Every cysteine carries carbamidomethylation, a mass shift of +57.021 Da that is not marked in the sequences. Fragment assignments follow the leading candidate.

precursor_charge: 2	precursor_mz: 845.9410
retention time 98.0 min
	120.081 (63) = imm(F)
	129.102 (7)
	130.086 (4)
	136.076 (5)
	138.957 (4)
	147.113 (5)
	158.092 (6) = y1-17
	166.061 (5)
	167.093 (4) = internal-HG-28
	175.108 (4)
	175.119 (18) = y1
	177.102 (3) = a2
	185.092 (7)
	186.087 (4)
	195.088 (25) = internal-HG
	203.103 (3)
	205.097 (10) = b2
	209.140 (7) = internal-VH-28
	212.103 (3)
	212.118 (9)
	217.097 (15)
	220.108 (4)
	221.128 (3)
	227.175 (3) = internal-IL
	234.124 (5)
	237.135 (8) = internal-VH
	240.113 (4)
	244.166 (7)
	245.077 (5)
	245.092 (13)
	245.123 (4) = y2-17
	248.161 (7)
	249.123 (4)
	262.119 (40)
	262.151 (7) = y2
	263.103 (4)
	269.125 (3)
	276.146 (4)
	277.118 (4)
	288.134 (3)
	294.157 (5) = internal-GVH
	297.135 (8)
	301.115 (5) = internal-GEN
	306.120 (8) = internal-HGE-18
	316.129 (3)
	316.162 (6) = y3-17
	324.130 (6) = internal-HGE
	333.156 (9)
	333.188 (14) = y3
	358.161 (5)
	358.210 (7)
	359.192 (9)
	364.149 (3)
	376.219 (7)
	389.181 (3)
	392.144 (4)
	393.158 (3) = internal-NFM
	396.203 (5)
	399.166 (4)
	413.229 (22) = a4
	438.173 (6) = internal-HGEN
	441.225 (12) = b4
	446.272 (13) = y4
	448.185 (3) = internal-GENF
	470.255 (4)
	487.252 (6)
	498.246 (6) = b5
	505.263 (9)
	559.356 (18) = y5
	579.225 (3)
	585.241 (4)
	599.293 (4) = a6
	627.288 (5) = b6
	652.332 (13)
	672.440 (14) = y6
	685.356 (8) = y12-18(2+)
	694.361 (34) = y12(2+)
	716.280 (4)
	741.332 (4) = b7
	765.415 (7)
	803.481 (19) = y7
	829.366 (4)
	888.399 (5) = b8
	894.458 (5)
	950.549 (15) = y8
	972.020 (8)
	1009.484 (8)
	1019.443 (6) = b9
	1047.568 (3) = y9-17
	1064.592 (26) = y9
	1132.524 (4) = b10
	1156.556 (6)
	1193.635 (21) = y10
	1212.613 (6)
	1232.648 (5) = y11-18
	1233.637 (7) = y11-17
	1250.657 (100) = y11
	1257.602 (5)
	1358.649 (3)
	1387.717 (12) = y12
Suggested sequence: FGVHGENFMILLASR
Estimated probability: 0.99
PTMs: none
Monoisotopic mass: 1689.8661 Da
Explained intensity: 62%
Bonds covered: 13 of 14
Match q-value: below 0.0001
Protein: Small ribosomal subunit protein uS4 (rpsD, P66562)
Location: 79-93
Organism: Staphylococcus aureus
Neutral mass: 1689.867 Da
Residues whose order the peaks leave open: F1-G2
Probable second peptide in the scan: FNATTFDELFEQTK (2+), giving y1 147.11, y2 248.16, b2 262.12, b3 333.16, y3 376.22, y4 505.26, y5 652.33, y6 765.42, y7 894.46, y8 1009.48, y9 1156.56, y10 1257.60, y11 1358.65

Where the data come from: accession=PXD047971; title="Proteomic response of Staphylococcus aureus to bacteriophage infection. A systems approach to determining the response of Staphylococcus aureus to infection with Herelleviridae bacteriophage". This one is from Staphylococcus aureus. The sample: strain: SA191REV (sequence type 239); material: cells; medium: LB. Digestion of the proteins employed trypsin. Spectrometer: Q Exactive HF.